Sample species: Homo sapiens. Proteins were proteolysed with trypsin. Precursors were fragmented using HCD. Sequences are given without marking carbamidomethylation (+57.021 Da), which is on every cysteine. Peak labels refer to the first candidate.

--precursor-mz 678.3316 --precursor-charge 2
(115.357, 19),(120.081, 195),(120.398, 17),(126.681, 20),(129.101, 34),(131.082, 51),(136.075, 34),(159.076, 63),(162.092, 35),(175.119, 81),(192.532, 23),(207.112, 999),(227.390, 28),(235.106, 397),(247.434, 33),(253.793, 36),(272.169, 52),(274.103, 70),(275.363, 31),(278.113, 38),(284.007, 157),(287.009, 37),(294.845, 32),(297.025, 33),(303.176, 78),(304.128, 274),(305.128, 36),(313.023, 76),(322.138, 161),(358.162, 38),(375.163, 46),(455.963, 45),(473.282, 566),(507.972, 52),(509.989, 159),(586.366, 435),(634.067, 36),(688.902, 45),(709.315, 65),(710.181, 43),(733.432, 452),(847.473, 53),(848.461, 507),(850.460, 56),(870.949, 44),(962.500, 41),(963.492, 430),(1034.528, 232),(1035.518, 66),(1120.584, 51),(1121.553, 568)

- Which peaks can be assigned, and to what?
  120.081 [imm. F]; 131.082 [int SA-CO]; 159.076 [int SA]; 175.119 [y1]; 207.112 [a2]; 235.106 [b2]; 274.103 [int SAD]; 303.176 [y2]; 304.128 [b3-H2O]; 322.138 [b3]; 375.163 [b4-H2O]; 473.282 [y4]; 586.366 [y5]; 733.432 [y6]; 848.461 [y7]; 963.492 [y8]; 1034.528 [y9]; 1121.553 [y10]

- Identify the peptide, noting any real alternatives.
  SFSADN[+0.9840]FIGIQR [very high, 99%]

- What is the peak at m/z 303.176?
  It is y2 at m/z 303.176: the last 2 residues (QR), charge 1+.